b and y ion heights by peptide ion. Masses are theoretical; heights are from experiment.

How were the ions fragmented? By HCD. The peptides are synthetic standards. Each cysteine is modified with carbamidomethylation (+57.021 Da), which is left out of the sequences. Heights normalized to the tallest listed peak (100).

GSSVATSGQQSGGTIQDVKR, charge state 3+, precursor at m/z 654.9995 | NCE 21
145.061; 1.0 "b(2)",
175.119; 0.8 "y(1)",
232.093; 8.2 "b(3)",
331.161; 19.9 "b(4)",
402.198; 11.4 "b(5)",
402.282; 0.6 "y(3)",
487.275; 1.0 "y(9)++",
503.246; 4.4 "b(6)",
530.791; 1.6 "y(10)++",
590.278; 2.0 "b(7)",
594.820; 1.5 "y(11)++",
645.368; 0.7 "y(5)",
647.299; 0.7 "b(8)",
658.849; 2.1 "y(12)++",
687.360; 19.3 "y(13)++",
730.876; 33.1 "y(14)++",
775.358; 0.5 "b(9)",
781.400; 58.9 "y(15)++",
816.919; 100.0 "y(16)++",
866.453; 7.5 "y(17)++",
909.969; 1.5 "y(18)++"

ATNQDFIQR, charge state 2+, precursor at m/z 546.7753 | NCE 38
173.092; 18.1 "b(2)",
175.119; 50.0 "y(1)",
282.169; 0.4 "y(4)++",
287.135; 1.8 "b(3)",
303.178; 56.4 "y(2)",
415.194; 1.3 "b(4)",
416.262; 48.1 "y(3)",
530.221; 0.7 "b(5)",
563.330; 100.0 "y(4)",
678.357; 69.1 "y(5)",
806.416; 35.8 "y(6)",
920.458; 37.6 "y(7)",
1021.506; 2.3 "y(8)"

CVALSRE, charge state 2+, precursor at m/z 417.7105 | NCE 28
148.060; 0.7 "y(1)",
260.106; 11.8 "b(2)",
304.162; 1.1 "y(2)",
331.143; 5.0 "b(3)",
344.184; 1.1 "b(6)++",
391.194; 11.5 "y(3)",
504.278; 17.6 "y(4)",
575.315; 100.0 "y(5)",
674.383; 10.0 "y(6)"

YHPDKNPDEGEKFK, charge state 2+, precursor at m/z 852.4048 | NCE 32
294.181; 6.7 "y(2)",
301.130; 100.0 "b(2)",
608.340; 6.6 "y(5)",
702.344; 22.5 "y(12)++",
737.383; 11.2 "y(6)",
770.873; 5.5 "y(13)++",
852.400; 99.1 "b(7)",
852.410; 99.1 "y(7)",
949.463; 16.0 "y(8)",
1063.505; 4.3 "y(9)",
1191.600; 10.2 "y(10)",
1403.680; 72.5 "y(12)"

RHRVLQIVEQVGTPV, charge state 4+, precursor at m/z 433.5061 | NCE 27
118.086; 94.7 "y(1)",
215.139; 87.7 "y(2)",
395.743; 71.9 "b(6)++",
452.285; 83.8 "b(7)++",
501.820; 54.6 "b(8)++",
506.295; 9.1 "b(13)+++",
566.341; 69.3 "b(9)++",
630.370; 100.0 "b(10)++",
679.904; 10.5 "b(11)++",
708.415; 47.4 "b(12)++"

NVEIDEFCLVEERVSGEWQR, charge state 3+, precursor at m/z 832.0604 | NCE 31
175.119; 8.5 "y(1)",
214.119; 62.5 "b(2)",
245.132; 0.9 "y(3)++",
343.161; 43.6 "b(3)",
456.245; 3.1 "b(4)",
489.257; 6.5 "y(3)",
509.265; 3.7 "y(8)++",
571.272; 1.8 "b(5)",
573.786; 10.1 "y(9)++",
638.307; 11.7 "y(10)++",
675.321; 1.5 "y(5)",
687.842; 7.1 "y(11)++",
744.384; 9.5 "y(12)++",
762.353; 3.2 "y(6)",
824.399; 20.6 "y(13)++",
861.421; 2.2 "y(7)",
897.933; 27.7 "y(14)++",
962.455; 34.1 "y(15)++",
1019.968; 77.5 "y(16)++",
1076.510; 58.2 "y(17)++",
1120.498; 1.6 "b(9)",
1141.031; 100.0 "y(18)++",
1190.566; 1.7 "y(19)++"

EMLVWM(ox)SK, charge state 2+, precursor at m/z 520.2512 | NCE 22
147.113; 3.0 "y(1)",
234.145; 4.6 "y(2)",
261.090; 17.5 "b(2)",
333.668; 5.9 "y(5)++",
374.174; 9.2 "b(3)",
381.180; 14.3 "y(3)",
390.210; 12.7 "y(6)++",
455.730; 2.0 "y(7)++",
473.243; 2.8 "b(4)",
567.260; 100.0 "y(4)",
666.328; 40.7 "y(5)",
779.412; 31.8 "y(6)",
806.358; 0.2 "b(6)",
893.390; 0.2 "b(7)",
910.453; 1.4 "y(7)"

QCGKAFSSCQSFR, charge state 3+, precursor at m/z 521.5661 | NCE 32
175.119; 28.6 "y(1)",
289.096; 14.1 "b(2)",
322.187; 15.3 "y(2)",
349.158; 15.2 "y(5)++",
392.674; 4.6 "y(6)++",
409.219; 77.5 "y(3)",
537.278; 100.0 "y(4)",
637.801; 16.5 "y(11)++",
697.309; 68.5 "y(5)",
717.816; 14.1 "y(12)++",
784.341; 61.2 "y(6)",
871.373; 63.0 "y(7)",
1018.441; 17.9 "y(8)",
1089.478; 24.9 "y(9)"

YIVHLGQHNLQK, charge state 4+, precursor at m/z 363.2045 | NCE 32
147.113; 100.0 "y(1)",
275.171; 32.3 "y(2)",
277.155; 17.6 "b(2)",
320.182; 24.4 "y(5)++",
358.865; 87.5 "y(9)+++",
388.255; 31.2 "y(3)",
391.888; 12.6 "y(10)+++",
412.722; 34.9 "y(7)++",
429.582; 3.2 "y(11)+++",
435.235; 4.1 "b(11)+++",
469.264; 53.9 "y(8)++",
474.756; 5.8 "b(8)++",
502.298; 52.0 "y(4)",
513.282; 9.1 "b(4)",
531.778; 5.0 "b(9)++",
537.794; 60.3 "y(9)++",
587.328; 6.2 "y(10)++",
588.320; 2.8 "b(10)++",
639.357; 37.3 "y(5)",
683.388; 4.3 "b(6)",
767.416; 6.1 "y(6)",
811.446; 6.4 "b(7)",
824.437; 46.5 "y(7)",
937.521; 33.0 "y(8)"

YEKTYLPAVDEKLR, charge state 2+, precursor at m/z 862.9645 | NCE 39
175.119; 19.8 "y(1)",
288.203; 3.8 "y(2)",
293.113; 7.8 "b(2)",
416.298; 13.7 "y(3)",
421.208; 3.5 "b(3)",
522.256; 11.6 "b(4)",
545.341; 37.4 "y(4)",
660.367; 6.5 "y(5)",
685.319; 4.0 "b(5)",
759.436; 2.5 "y(6)",
798.403; 1.4 "b(6)",
830.473; 6.7 "y(7)",
927.526; 100.0 "y(8)",
1040.610; 21.6 "y(9)",
1203.673; 25.1 "y(10)",
1304.721; 20.5 "y(11)",
1432.816; 1.8 "y(12)"

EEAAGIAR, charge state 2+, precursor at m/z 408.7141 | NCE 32
175.119; 79.7 "y(1)",
246.156; 29.4 "y(2)",
359.240; 7.8 "y(3)",
416.262; 100.0 "y(4)",
487.299; 62.7 "y(5)",
558.336; 71.6 "y(6)"

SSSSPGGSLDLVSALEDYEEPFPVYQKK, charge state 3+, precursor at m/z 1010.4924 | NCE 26
147.113; 5.4 "y(1)",
175.071; 43.8 "b(2)",
275.208; 6.2 "y(2)",
349.135; 15.2 "b(4)",
503.790; 9.2 "y(8)++",
566.330; 16.7 "y(4)",
714.364; 6.8 "y(11)++",
762.451; 28.9 "y(6)",
971.975; 9.5 "y(16)++",
1006.572; 55.8 "y(8)",
1021.509; 17.0 "y(17)++",
1078.052; 16.2 "y(18)++",
1135.615; 33.3 "y(9)",
1192.107; 8.9 "y(20)++",
1235.623; 9.2 "y(21)++",
1264.134; 9.6 "y(22)++",
1264.657; 42.7 "y(10)",
1292.645; 25.6 "y(23)++",
1341.171; 100.0 "y(24)++",
1427.721; 9.5 "y(11)"